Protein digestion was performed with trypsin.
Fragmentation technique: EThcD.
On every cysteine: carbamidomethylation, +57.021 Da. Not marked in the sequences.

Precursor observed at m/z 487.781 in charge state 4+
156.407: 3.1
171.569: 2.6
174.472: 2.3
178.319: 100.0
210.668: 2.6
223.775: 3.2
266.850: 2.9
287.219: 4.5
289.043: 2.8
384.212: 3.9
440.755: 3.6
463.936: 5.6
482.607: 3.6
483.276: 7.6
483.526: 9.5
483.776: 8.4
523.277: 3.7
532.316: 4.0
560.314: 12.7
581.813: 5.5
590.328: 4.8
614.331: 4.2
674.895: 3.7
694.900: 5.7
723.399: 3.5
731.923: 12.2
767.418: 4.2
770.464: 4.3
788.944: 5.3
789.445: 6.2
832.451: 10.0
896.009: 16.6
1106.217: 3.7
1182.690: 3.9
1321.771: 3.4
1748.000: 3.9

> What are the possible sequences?
- LREDVHLLGELLGNTIR	0.99

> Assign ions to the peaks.
* 560.314 = y5
* 770.464 = z7
* 1182.690 = z11
* 581.813 = b10++
* 694.900 = b12++
* 482.607 = b13+++
* 287.219 = c2
* 767.418 = c6
* 384.212 = c6++
* 440.755 = c7++
* 590.328 = c10++
* 731.923 = c13++
* 788.944 = c14++
* 896.009 = c16++
* 483.276 = prec-H2O++++
* 483.526 = prec-NH3++++
* 483.776 = prec-NH3++++ isotope
* 789.445 = c14++ isotope

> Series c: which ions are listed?
c2, c6, c7, c10, c13, c14 and c16.